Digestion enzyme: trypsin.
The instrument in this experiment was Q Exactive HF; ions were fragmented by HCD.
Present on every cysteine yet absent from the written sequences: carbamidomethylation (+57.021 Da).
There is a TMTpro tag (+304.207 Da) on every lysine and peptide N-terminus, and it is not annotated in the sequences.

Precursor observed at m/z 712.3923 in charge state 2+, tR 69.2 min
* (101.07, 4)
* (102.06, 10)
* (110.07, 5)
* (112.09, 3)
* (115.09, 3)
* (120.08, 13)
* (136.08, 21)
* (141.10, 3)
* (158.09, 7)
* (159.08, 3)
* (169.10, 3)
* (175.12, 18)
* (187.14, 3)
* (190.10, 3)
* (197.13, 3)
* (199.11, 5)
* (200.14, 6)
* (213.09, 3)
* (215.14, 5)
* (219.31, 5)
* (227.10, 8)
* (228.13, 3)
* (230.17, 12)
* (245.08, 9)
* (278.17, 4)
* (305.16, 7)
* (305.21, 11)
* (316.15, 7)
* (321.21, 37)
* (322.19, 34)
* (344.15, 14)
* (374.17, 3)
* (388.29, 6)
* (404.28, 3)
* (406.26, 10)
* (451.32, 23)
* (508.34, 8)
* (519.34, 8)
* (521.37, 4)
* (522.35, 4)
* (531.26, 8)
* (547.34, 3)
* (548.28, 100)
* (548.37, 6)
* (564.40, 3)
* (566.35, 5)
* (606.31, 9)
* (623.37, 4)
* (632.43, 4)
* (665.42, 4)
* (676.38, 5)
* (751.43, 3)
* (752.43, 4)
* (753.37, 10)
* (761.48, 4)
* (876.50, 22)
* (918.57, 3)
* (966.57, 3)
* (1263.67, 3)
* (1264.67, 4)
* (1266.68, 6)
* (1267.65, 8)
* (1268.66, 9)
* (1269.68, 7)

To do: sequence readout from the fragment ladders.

In neutral form, the 2+ precursor at m/z 712.3923 has a mass of 1422.770 Da.

y-ion series, C-terminus onward, starting at 19.018 (water plus a proton):
y1 175.12: +156.10 = R
y2 322.19: +147.07 = F
y4 548.28: +226.09 = a gap that fits E + P (order open)
Spacing between the final y ion and MH+: 875.50 = residues not identified by this step

Take a proton (1.007) as the start and read the b series from the N-terminus:
b1 406.26: +405.25 = T with the terminal +304.21
b2 519.34: +113.08 = L/I
b3 632.43: +113.09 = L/I
b4 761.48: +129.05 = E
b5 876.50: +115.02 = D

These singly charged ions give only part of the sequence: TLLED{226.09}FR. L = Leu or Ile.

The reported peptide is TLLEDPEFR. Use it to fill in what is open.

The gap of 226.09 is PE, calculated 226.095.
Its calculated mass is 1422.768 Da, and the precursor gives 1422.770.

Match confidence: near certain, 99%
Ions assigned:
* 175.12 = y1
* 322.19 = y2
* 548.28 = y4
* 406.26 = b1
* 519.34 = b2
* 632.43 = b3
* 761.48 = b4
* 876.50 = b5
* 158.09 = y1-NH3
* 305.16 = y2-NH3
* 531.26 = y4-NH3
* 199.11 = PE-CO internal
* 213.09 = DP internal
* 227.10 = PE internal
* 245.08 = ED internal
* 374.17 = PEF internal
* 102.06 = E immonium
* 112.09 = R-NH3 immonium
* 120.08 = F immonium
* 305.21 = intact tag